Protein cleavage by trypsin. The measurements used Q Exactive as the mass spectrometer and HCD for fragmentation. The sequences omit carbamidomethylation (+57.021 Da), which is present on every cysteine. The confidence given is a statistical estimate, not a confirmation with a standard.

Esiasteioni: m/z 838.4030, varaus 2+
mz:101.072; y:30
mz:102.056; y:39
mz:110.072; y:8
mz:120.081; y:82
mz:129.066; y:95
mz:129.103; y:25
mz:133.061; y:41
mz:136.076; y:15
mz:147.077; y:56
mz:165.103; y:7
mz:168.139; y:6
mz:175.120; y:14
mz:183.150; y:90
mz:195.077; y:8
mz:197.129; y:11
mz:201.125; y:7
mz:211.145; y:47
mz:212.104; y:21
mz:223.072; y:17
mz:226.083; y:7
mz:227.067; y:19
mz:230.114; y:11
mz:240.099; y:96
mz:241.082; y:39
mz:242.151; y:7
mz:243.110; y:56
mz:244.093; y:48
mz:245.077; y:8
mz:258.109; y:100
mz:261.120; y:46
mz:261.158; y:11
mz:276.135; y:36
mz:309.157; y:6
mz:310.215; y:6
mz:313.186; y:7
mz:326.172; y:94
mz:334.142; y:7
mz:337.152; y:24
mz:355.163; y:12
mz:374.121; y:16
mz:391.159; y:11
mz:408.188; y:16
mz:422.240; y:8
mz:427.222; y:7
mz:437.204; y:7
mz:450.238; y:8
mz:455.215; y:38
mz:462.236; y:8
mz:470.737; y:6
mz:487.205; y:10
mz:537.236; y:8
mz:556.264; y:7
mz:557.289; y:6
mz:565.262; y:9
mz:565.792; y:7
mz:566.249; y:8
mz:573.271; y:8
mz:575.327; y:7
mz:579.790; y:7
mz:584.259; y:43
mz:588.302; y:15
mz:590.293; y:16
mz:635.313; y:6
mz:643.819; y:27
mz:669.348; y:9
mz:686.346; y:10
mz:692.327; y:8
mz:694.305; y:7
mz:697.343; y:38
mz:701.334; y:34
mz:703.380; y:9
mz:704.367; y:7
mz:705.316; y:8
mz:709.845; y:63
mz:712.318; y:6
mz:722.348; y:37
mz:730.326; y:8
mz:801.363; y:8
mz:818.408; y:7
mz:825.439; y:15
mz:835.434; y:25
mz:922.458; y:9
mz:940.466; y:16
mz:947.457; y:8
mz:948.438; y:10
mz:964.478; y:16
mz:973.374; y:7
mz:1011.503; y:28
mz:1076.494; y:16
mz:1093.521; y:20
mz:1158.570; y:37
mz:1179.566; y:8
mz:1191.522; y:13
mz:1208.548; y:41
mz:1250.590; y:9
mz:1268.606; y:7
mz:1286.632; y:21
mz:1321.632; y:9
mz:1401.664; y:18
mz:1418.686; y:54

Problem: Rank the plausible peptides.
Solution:
* EQPLDEELKDAFQN: 99%

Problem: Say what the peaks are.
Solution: 101.072 is Imm-Q, 102.056 is a1+, 120.081 is Imm-F, 133.061 is y1+, 183.150 is int PL-CO, 211.145 is int PL, 227.067 is int DE-H2O, 230.114 is a2+, 240.099 is b2-H2O+, 241.082 is b2-NH3+, 243.110 is y2-H2O+, 244.093 is y2-NH3+, 245.077 is int DE, 258.109 is b2+, 261.120 is y2+, 276.135 is int FQ, 326.172 is int PLD, 334.142 is int DAF, 337.152 is b3-H2O+, 355.163 is b3+, 374.121 is int DEE, 391.159 is y3-NH3+, 408.188 is y3+, 450.238 is b4-H2O+, 455.215 is int PLDE, 462.236 is int KDAF, 487.205 is int LDEE, 565.262 is b5-H2O+, 566.249 is b5-NH3+, 584.259 is int PLDEE, 694.305 is b6-H2O+, 697.343 is int PLDEEL, 701.334 is y12-NH3++, 709.845 is y12++, 712.318 is b6+, 722.348 is y6+, 818.408 is y7-NH3+, 835.434 is y7+, 947.457 is y8-NH3+, 964.478 is y8+, 1076.494 is y9-NH3+, 1093.521 is y9+, 1179.566 is b10-H2O+, 1191.522 is y10-NH3+, 1208.548 is y10+, 1250.590 is b11-H2O+, 1268.606 is b11+, 1321.632 is y11+, 1401.664 is y12-NH3+, 1418.686 is y12+

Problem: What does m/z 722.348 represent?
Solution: The peak at m/z 722.348 belongs to y6+, i.e. the last 6 residues (KDAFQN), charge 1+.

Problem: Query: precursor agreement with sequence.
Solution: The computed m/z is 838.3941; the error is therefore +10.6 ppm.